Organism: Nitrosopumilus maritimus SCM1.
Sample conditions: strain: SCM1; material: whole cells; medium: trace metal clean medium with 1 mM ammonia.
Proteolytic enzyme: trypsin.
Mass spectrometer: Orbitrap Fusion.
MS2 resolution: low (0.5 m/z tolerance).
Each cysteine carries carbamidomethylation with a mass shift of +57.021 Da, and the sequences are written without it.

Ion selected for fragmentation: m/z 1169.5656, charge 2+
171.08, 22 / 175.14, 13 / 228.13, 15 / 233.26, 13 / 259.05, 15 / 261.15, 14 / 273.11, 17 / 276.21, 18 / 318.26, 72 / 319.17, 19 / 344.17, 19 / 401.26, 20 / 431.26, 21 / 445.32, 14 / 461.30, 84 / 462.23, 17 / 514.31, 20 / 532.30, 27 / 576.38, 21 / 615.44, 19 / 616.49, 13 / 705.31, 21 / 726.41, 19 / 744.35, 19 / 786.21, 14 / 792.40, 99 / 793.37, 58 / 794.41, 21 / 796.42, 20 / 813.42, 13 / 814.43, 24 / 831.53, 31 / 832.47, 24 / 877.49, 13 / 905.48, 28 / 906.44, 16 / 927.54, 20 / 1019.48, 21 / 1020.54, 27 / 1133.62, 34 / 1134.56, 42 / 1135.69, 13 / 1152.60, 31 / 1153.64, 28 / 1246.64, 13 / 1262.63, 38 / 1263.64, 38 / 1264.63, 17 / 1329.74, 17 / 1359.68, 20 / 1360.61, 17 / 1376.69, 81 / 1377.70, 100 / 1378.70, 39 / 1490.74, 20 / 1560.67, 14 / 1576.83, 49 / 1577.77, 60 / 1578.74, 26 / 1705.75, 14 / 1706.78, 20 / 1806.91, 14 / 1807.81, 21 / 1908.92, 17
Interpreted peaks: {"171.08": "b2", "175.14": "y1", "276.21": "y2", "318.26": "b3", "431.26": "b4", "461.30": "y4", "462.23": "y4 13C", "514.31": "b5-H2O", "532.30": "b5", "576.38": "y5", "615.44": "b6-H2O", "705.31": "y6", "744.35": "b7-H2O", "792.40": "y7", "793.37": "y7 13C", "831.53": "b8-H2O", "905.48": "y8", "906.44": "y8 13C", "1019.48": "y9", "1133.62": "y10", "1262.63": "y11", "1359.68": "y12-NH3", "1360.61": "y12-NH3 13C", "1376.69": "y12", "1576.83": "y14", "1577.77": "y14 13C", "1705.75": "y15", "1806.91": "y16"}
Shortlist:
#1 AVFLTTESINENNISEDGQTR: confident, 99%
Mods: none | Formula: C97H156N28O39 | Calculated monoisotopic mass: 2337.1084 Da | Explained intensity: 54% | From protein: NADPH-dependent FMN reductase (Nmar_1737, A9A2V6) | Location: 137-157 | Species: Nitrosopumilus maritimus | Measured neutral mass: 2337.117 Da